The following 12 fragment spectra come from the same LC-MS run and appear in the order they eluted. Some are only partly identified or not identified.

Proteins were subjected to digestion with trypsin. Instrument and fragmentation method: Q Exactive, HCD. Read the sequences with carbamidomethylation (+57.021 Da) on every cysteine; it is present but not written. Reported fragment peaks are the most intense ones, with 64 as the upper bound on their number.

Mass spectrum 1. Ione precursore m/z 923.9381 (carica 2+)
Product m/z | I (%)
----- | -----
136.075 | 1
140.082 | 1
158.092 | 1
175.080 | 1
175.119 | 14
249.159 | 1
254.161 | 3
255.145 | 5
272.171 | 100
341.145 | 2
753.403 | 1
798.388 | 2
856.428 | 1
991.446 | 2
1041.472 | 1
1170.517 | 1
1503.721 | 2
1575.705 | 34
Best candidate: IYEENEGRPFPQDPR
Assignment confidence: 60%
Peak labels:
136.075: Y immonium
158.092: y(1)-NH3
175.119: y(1)
249.159: a(2)
254.161: y(2)-H2O
255.145: y(2)-NH3
272.171: y(2)
341.145: PQD internal
856.428: y(7)
991.446: b(8)
1575.705: b(13)

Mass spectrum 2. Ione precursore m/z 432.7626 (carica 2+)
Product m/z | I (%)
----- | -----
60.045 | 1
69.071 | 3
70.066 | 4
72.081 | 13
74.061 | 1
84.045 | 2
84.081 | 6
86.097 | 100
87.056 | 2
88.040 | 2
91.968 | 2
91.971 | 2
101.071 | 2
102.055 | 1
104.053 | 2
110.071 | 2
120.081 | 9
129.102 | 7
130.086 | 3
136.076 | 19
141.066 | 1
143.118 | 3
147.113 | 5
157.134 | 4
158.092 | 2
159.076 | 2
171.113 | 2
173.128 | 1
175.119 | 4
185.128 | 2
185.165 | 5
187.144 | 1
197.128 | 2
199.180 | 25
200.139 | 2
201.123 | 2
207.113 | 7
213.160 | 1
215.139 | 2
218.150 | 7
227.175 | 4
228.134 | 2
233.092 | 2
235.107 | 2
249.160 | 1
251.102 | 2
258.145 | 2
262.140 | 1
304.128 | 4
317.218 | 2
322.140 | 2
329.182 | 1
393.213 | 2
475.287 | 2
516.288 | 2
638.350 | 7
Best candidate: IIYSAVAK
Assignment confidence: 55%
Other candidates: IIYEKAK (20%)
Peak labels (top candidate):
60.045: S immonium
72.081: V immonium
84.081: K-NH3 immonium
86.097: L/I immonium
129.102: y(1)-H2O
130.086: y(1)-NH3
136.076: Y immonium
141.066: SA-H2O internal
143.118: AV-CO internal
147.113: y(1)
159.076: SA internal
171.113: AV internal
199.180: a(2)
200.139: y(2)-H2O
201.123: y(2)-NH3
218.150: y(2)
227.175: b(2)
233.092: YS-H2O internal
251.102: YS internal
258.145: SAV internal
304.128: YSA-H2O internal
317.218: y(3)
322.140: YSA internal
329.182: SAVA internal
475.287: y(5)
638.350: y(6)

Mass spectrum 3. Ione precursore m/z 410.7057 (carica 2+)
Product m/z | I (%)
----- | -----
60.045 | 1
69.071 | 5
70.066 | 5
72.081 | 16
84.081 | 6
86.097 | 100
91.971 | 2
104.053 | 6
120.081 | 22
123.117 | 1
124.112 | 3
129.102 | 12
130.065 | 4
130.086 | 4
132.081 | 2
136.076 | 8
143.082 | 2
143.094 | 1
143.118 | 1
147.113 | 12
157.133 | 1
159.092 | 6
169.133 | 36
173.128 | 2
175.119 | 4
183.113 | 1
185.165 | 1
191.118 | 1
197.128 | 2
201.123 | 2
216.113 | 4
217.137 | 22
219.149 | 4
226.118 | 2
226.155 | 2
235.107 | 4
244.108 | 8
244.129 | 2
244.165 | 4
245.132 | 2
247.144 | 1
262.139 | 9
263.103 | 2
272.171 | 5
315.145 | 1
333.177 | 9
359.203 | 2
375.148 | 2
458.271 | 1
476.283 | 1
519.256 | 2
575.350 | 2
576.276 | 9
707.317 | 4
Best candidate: IMGWADK
Assignment confidence: 95%
Modifications: none
Monoisotopic mass: 819.3949 Da
Precursor mass error: +2.4 ppm
Order not shown by the fragments: none
Peak labels:
84.081: K-NH3 immonium
86.097: L/I immonium
104.053: M immonium
129.102: y(1)-H2O
130.086: y(1)-NH3
147.113: y(1)
159.092: W immonium
216.113: GW-CO internal
217.137: a(2)
244.108: GW internal
244.129: y(2)-H2O
245.132: b(2)
262.139: y(2)
315.145: GWA internal
333.177: y(3)
375.148: MGW internal
519.256: y(4)
576.276: y(5)
707.317: y(6)

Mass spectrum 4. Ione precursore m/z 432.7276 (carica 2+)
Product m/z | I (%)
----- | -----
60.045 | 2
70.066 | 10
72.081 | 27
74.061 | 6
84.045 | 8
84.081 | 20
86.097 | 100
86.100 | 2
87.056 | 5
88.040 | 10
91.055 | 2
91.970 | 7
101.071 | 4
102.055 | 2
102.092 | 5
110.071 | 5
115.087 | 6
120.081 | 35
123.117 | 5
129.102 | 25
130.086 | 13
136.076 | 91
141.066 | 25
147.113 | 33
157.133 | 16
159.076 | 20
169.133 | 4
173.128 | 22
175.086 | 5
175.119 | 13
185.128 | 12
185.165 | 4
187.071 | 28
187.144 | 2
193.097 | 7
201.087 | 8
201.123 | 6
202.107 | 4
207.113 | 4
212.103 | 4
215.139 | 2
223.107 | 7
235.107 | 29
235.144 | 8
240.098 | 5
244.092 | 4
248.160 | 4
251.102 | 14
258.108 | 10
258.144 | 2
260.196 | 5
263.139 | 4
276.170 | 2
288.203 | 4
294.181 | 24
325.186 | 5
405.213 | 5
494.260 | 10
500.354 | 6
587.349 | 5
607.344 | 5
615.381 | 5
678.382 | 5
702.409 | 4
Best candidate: ADALAEFK
Assignment confidence: 80%
Peak labels:
84.045: E-H2O immonium
84.081: K-NH3 immonium
86.097: L/I immonium
88.040: D immonium
102.055: E immonium
120.081: F immonium
129.102: y(1)-H2O
130.086: y(1)-NH3
147.113: y(1)
159.076: a(2)
187.071: b(2)
240.098: b(3)-H2O
258.108: b(3)
276.170: y(2)-H2O
294.181: y(2)
405.213: y(3)-H2O
494.260: y(4)
607.344: y(5)
678.382: y(6)

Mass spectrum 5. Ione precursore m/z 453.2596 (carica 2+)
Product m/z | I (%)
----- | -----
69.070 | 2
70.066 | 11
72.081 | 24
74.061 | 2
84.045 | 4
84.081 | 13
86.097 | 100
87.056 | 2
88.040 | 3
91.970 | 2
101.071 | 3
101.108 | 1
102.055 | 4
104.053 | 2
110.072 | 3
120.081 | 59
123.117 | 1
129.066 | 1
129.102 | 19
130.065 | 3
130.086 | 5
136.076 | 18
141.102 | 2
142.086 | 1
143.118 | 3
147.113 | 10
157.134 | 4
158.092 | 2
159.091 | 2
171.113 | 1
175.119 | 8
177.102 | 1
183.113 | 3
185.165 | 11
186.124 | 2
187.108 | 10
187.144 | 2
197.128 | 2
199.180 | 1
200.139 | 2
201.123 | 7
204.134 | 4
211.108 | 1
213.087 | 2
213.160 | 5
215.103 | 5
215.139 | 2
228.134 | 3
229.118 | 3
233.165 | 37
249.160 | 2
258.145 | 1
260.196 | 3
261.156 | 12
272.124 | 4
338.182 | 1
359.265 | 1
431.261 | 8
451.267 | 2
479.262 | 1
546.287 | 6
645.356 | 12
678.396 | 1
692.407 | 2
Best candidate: FIVDGLGGK
Assignment confidence: 85%
Modifications: none
Monoisotopic mass: 904.5018 Da
Precursor mass error: +3.1 ppm
Order not shown by the fragments: F1-I2, G5-L6
Peak labels:
72.081: V immonium
84.081: K-NH3 immonium
86.097: L/I immonium
88.040: D immonium
101.108: K immonium
120.081: F immonium
129.102: y(1)-H2O
130.086: y(1)-NH3
143.118: GL-CO internal
147.113: y(1)
171.113: GL internal
185.165: IV-CO internal
186.124: y(2)-H2O
187.108: y(2)-NH3
204.134: y(2)
213.160: IV internal
215.103: VD internal
228.134: GLG internal
233.165: a(2)
261.156: b(2)
272.124: VDG internal
431.261: y(5)
546.287: y(6)
645.356: b(6)

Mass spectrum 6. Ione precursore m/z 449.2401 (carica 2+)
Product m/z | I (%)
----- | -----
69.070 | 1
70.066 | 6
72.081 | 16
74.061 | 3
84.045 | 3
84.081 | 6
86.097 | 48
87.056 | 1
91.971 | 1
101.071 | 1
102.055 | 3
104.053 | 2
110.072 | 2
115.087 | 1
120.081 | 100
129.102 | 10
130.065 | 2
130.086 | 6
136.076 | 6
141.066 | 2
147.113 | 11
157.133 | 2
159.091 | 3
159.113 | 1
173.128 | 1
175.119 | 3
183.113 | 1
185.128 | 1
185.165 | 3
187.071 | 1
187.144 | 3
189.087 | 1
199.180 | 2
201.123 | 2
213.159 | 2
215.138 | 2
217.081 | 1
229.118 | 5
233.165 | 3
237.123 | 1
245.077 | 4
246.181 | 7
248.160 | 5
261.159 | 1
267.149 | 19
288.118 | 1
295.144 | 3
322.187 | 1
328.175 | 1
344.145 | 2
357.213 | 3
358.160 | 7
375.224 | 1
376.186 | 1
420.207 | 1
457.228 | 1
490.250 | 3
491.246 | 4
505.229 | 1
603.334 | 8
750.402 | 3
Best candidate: FFLDEVK
Assignment confidence: 95%
Modifications: none
Monoisotopic mass: 896.4644 Da
Precursor mass error: +1.4 ppm
Order not shown by the fragments: none
Peak labels:
72.081: V immonium
84.045: E-H2O immonium
84.081: K-NH3 immonium
86.097: L/I immonium
102.055: E immonium
120.081: F immonium
129.102: y(1)-H2O
130.086: y(1)-NH3
147.113: y(1)
201.123: LD-CO internal
217.081: DE-CO internal
229.118: LD internal
233.165: FL-CO internal
245.077: DE internal
246.181: y(2)
261.159: FL internal
267.149: a(2)
295.144: b(2)
344.145: DEV internal
357.213: y(3)-H2O
358.160: LDE internal
375.224: y(3)
376.186: FLD internal
457.228: LDEV internal
490.250: y(4)
505.229: FLDE internal
603.334: y(5)
750.402: y(6)

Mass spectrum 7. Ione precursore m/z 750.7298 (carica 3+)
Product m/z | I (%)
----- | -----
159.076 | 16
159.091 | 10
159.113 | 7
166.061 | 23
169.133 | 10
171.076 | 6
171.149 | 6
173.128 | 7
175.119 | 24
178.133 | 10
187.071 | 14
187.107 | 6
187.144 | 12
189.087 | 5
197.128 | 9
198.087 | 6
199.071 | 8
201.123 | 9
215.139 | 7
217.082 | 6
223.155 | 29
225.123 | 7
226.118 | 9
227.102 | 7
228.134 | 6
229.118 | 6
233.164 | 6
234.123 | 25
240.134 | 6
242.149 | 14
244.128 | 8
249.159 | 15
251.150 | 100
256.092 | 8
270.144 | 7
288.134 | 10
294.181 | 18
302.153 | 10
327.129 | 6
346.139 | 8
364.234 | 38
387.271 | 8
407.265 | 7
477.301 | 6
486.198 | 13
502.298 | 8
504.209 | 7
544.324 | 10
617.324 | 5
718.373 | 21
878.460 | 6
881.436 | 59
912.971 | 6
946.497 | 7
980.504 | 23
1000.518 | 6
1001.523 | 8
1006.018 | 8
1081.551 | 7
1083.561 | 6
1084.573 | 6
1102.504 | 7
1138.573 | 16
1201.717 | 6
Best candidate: LHLMGLTSTGGVHSSLDHLFK
Assignment confidence: 90%
Modifications: none
Monoisotopic mass: 2249.1627 Da
Precursor mass error: +2.2 ppm
Order not shown by the fragments: L1-H2, G5-V12, S14-D17, F20-K21
Peak labels:
223.155: a(2)
251.150: b(2)
294.181: y(2)
302.153: LMG internal
364.234: b(3)
407.265: y(3)
544.324: y(4)
878.460: y(17)++
946.497: y(8)
1000.518: y(19)++
1083.561: y(9)
1084.573: y(9) isotope

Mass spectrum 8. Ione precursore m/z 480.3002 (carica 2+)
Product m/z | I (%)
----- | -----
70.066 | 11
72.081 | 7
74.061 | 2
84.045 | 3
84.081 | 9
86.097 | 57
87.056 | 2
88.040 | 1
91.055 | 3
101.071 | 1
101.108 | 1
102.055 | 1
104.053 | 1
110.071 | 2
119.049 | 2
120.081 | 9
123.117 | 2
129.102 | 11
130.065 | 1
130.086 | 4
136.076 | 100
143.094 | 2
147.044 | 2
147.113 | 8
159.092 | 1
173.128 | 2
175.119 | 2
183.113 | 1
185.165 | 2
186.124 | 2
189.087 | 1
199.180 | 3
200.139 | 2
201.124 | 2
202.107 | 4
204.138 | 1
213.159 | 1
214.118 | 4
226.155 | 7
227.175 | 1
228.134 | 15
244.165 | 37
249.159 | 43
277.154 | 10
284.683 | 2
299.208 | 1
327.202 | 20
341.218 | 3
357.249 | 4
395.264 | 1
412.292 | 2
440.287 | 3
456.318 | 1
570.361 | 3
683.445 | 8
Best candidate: VQVLYIPK
Assignment confidence: 75%
Peak labels:
70.066: P immonium
72.081: V immonium
84.045: Q-NH3 immonium
84.081: K-NH3 immonium
86.097: L/I immonium
101.071: Q immonium
101.108: K immonium
129.102: y(1)-H2O
130.086: y(1)-NH3
136.076: Y immonium
147.113: y(1)
185.165: VL-CO internal
200.139: a(2)
213.159: VL internal
226.155: y(2)-H2O
228.134: b(2)
244.165: y(2)
249.159: LY-CO internal
277.154: LY internal
299.208: a(3)
327.202: b(3)
341.218: QVL internal
357.249: y(3)
412.292: a(4)
440.287: b(4)

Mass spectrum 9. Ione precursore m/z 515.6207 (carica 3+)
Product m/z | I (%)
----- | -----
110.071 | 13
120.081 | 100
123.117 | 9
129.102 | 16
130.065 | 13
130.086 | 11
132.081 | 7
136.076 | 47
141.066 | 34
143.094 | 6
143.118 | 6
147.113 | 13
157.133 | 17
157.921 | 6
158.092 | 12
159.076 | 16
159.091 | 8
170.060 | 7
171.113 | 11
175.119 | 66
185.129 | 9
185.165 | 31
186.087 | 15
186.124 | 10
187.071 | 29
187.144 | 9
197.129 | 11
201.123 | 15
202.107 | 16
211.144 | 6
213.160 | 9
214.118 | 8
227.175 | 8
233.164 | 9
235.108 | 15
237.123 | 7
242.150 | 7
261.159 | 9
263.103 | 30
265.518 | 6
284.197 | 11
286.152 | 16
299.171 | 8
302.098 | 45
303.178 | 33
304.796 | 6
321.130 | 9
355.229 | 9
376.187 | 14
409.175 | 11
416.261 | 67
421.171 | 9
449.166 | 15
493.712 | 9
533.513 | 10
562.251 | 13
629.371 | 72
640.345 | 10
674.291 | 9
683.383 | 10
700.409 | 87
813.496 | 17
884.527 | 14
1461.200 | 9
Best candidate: ADDFIVAIANVIQR
Assignment confidence: 99%
Modifications: none
Monoisotopic mass: 1543.8358 Da
Precursor mass error: +2.9 ppm
Order not shown by the fragments: A1-D2, N10-V11
Peak labels:
120.081: F immonium
143.118: VA-CO internal
157.133: AI-CO internal
158.092: y(1)-NH3
159.076: a(2)
171.113: VA internal
175.119: y(1)
185.129: AI internal
185.165: IV-CO internal
186.087: AN internal
186.124: NV-CO internal
187.071: b(2)
213.160: IV internal
214.118: NV internal
233.164: FI-CO internal
235.108: DF-CO internal
242.150: IQ internal
261.159: FI internal
263.103: DF internal
284.197: IVA internal
286.152: y(2)-NH3
299.171: IAN internal
302.098: b(3)
303.178: y(2)
376.187: DFI internal
416.261: y(3)
421.171: a(4)
449.166: b(4)
562.251: b(5)
629.371: y(5)
683.383: y(6)-NH3
700.409: y(6)
813.496: y(7)
884.527: y(8)

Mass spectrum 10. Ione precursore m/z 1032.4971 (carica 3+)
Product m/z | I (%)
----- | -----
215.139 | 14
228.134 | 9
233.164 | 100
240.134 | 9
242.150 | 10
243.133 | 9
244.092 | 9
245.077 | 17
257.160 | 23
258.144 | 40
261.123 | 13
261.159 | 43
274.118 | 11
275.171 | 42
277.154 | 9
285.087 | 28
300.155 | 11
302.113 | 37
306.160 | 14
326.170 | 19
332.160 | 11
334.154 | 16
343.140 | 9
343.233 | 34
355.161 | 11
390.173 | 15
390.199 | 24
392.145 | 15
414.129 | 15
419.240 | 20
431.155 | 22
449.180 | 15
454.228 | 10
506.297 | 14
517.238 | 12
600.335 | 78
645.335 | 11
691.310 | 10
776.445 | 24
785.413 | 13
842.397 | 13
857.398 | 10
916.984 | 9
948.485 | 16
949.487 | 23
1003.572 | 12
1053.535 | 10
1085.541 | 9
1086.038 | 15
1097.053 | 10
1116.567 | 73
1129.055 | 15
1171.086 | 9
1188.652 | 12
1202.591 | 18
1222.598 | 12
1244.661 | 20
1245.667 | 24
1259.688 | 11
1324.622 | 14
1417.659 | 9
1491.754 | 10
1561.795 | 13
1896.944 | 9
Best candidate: unassigned

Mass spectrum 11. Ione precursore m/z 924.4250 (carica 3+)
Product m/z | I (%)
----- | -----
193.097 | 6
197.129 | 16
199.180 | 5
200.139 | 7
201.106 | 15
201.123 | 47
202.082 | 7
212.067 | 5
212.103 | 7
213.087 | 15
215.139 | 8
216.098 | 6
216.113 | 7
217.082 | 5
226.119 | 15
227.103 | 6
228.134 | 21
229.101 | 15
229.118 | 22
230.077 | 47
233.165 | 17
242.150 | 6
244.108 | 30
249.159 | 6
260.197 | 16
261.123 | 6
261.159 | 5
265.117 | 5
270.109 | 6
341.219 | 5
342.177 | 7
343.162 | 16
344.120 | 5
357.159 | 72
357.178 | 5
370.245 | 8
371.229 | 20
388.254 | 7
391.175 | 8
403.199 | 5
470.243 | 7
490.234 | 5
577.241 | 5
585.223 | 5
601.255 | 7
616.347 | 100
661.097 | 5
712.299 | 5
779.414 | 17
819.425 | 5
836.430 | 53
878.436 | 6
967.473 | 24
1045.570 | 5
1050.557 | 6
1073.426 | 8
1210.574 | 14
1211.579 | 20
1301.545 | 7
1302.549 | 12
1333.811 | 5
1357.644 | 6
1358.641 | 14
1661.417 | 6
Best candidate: NDNKEGWDNIDIFGWMGYPMQIK
Assignment confidence: 99%
Modifications: none
Monoisotopic mass: 2770.2520 Da
Precursor mass error: +0.4 ppm
Order not shown by the fragments: N1-D2, K4-E5, G6-N9, I10-D11, G14-W15, P19-M20, I22-K23
Peak labels:
202.082: a(2)
212.067: b(2)-H2O
230.077: b(2)
260.197: y(2)
343.162: DNI internal
344.120: b(3)
357.159: PMQ internal
370.245: y(3)-H2O
371.229: y(3)-NH3
388.254: y(3)
391.175: FGW internal
470.243: PMQI internal
601.255: b(5)
616.347: y(5)
779.414: y(6)
836.430: y(7)
967.473: y(8)
1073.426: b(9)
1210.574: y(10)
1211.579: y(10) isotope
1301.545: b(11)
1357.644: y(11)

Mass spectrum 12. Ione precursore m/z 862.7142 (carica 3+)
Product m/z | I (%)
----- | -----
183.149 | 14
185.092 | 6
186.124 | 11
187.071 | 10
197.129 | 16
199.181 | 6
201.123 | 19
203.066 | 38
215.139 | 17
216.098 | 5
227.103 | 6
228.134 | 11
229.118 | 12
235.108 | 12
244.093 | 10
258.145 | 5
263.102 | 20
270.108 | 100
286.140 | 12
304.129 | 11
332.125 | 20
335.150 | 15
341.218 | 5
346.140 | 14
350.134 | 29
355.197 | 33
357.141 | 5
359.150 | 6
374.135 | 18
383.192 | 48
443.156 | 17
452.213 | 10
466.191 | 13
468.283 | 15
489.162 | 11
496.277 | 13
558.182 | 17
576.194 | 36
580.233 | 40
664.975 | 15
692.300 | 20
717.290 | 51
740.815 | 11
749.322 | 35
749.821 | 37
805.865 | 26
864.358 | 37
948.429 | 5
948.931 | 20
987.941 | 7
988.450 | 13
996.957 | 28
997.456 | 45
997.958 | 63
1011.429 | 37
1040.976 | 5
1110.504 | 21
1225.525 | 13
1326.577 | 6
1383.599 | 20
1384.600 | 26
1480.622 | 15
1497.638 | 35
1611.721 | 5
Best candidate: QDFDSPGDLINGTDVFFHNMCR picked at isotope +1
Assignment confidence: 90%
Modifications: only the fixed ones
Monoisotopic mass: 2584.1111 Da
Order not shown by the fragments: Q1-D2, F3-S5, G7-L9, C21-R22
Peak labels:
185.092: SP internal
201.123: DL-CO internal
203.066: DS internal
216.098: a(2)
228.134: IN internal
229.118: DL internal
235.108: DF-CO internal
244.093: b(2)
263.102: DF internal
270.108: PGD internal
286.140: GDL internal
332.125: FDS-H2O internal
335.150: y(2)
341.218: LIN internal
350.134: FDS internal
357.141: DSPG internal
359.150: y(5)++
374.135: b(3)-NH3
383.192: PGDL internal
466.191: y(3)
489.162: b(4)-NH3
496.277: PGDLI internal
576.194: b(5)-NH3
580.233: y(4)
692.300: y(11)++
717.290: y(5)
740.815: y(12)-NH3++
749.322: y(12)++
749.821: y(12)++ isotope
805.865: y(13)++
864.358: y(6)
948.429: y(16)++
948.931: y(16)++ isotope
988.450: y(17)-NH3++
996.957: y(17)++
997.456: y(17)++ isotope
997.958: y(17)++ 2nd isotope
1011.429: y(7)
1110.504: y(8)
1225.525: y(9)
1326.577: y(10)
1383.599: y(11)
1384.600: y(11) isotope
1480.622: y(12)-NH3
1497.638: y(12)